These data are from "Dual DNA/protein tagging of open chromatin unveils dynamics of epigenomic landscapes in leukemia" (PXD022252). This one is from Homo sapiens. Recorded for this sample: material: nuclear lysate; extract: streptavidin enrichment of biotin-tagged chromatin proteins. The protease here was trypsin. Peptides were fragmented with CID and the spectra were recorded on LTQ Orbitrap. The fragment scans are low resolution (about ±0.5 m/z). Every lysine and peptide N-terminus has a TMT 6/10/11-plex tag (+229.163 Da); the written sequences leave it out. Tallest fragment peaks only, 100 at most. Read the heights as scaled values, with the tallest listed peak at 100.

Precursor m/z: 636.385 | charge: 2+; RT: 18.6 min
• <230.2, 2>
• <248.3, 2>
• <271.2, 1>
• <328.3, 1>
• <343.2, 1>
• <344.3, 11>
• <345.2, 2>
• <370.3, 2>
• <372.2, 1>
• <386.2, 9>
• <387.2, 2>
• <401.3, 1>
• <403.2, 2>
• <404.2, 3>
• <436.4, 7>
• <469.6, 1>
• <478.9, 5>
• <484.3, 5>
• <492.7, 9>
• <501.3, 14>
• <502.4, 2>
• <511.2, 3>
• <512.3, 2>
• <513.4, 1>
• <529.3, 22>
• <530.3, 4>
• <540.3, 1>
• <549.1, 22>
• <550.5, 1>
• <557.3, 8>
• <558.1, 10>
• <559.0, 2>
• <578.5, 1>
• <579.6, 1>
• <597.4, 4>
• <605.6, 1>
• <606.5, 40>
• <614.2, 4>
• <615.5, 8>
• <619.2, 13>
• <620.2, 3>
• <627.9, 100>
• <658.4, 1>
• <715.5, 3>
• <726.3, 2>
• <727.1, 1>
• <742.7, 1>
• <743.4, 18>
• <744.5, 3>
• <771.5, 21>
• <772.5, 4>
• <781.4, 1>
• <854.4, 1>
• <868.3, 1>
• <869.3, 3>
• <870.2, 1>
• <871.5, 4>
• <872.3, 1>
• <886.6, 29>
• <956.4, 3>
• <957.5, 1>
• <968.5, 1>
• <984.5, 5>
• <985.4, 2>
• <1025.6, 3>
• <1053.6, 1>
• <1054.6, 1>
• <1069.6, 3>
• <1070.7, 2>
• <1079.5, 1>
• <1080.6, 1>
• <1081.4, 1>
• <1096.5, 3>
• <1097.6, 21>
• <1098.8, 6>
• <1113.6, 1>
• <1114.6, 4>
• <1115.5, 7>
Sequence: RDIEQIIR
Confidence in the match: high
Modified residues: only the fixed ones; Molecular formula: C52[13C]4H99N16[15N]O16; Share of listed intensity explained: 38%
Marked peaks:
886.6 → y7
529.3 → y4
1097.6 → b7
771.5 → y6
743.4 → b4
501.3 → b2
386.2 → b1
492.7 → b6++
1098.8 → b7 M+1
984.5 → b6
484.3 → b2-NH3
597.4 → b3-NH3
871.5 → b5
772.5 → y6 M+1
530.3 → y4 M+1
744.5 → b4 M+1
1069.6 → a7
715.5 → a4
502.4 → b2 M+1
387.2 → b1 M+1
985.4 → b6 M+1
872.3 → b5 M+1